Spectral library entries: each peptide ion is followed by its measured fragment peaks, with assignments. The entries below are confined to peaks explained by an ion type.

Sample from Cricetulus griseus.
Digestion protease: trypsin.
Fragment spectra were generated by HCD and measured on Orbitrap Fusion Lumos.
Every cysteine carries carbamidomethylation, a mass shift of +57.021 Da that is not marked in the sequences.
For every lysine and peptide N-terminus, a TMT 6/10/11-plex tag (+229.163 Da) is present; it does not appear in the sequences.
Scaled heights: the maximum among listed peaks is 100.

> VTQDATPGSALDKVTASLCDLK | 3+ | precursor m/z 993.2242
230.114 (rel. int. 2.9) <internal-TQ>
230.171 (rel. int. 100.0) <intact tag>
301.244 (rel. int. 24.1) <a1>
329.239 (rel. int. 28.9) <b1>
345.142 (rel. int. 4.2) <internal-TQD>
376.277 (rel. int. 23.6) <y1>
430.287 (rel. int. 13.6) <b2>
489.361 (rel. int. 44.9) <y2>
530.351 (rel. int. 3.9) <a3>
541.263 (rel. int. 4.6) <internal-PGSALD>
558.346 (rel. int. 8.4) <b3>
604.388 (rel. int. 7.5) <y3>
673.373 (rel. int. 53.5) <b4>
716.415 (rel. int. 3.6) <a5>
744.410 (rel. int. 24.2) <b5>
764.418 (rel. int. 11.3) <y4>
796.977 (rel. int. 20.7) <y10 2+>
817.463 (rel. int. 10.0) <a6>
827.447 (rel. int. 4.4) <b6-H2O>
845.458 (rel. int. 34.7) <b6>
854.491 (rel. int. 2.8) <y11 2+>
871.990 (rel. int. 9.0) <b13 2+>
877.503 (rel. int. 7.0) <y5>
921.524 (rel. int. 4.5) <b14 2+>
964.535 (rel. int. 14.1) <y6>
1035.573 (rel. int. 11.0) <y7>
1067.105 (rel. int. 15.6) <y16 2+>
1086.565 (rel. int. 3.5) <b9>
1136.620 (rel. int. 21.6) <y8>
1153.148 (rel. int. 4.4) <y18 2+>
1157.602 (rel. int. 2.9) <b10>
1235.689 (rel. int. 8.1) <y9>
1245.156 (rel. int. 3.8) <b20 2+>
1385.714 (rel. int. 10.8) <b12>
1592.947 (rel. int. 2.8) <y10>
Estimated confidence: confident

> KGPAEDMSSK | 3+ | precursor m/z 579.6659
230.170 (rel. int. 100.0) <intact tag>
294.218 (rel. int. 5.1) <b1 2+>
322.729 (rel. int. 6.9) <b2 2+>
376.277 (rel. int. 26.6) <y1>
463.308 (rel. int. 10.7) <y2>
471.294 (rel. int. 5.7) <b5 2+>
528.809 (rel. int. 39.3) <b6 2+>
550.341 (rel. int. 16.2) <y3>
587.428 (rel. int. 6.8) <b1>
681.380 (rel. int. 16.5) <y4>
796.408 (rel. int. 10.3) <y5>
925.451 (rel. int. 6.0) <y6>
1056.609 (rel. int. 7.7) <b6>
1093.540 (rel. int. 5.1) <y8>
1150.560 (rel. int. 13.3) <y9>
Estimated confidence: confident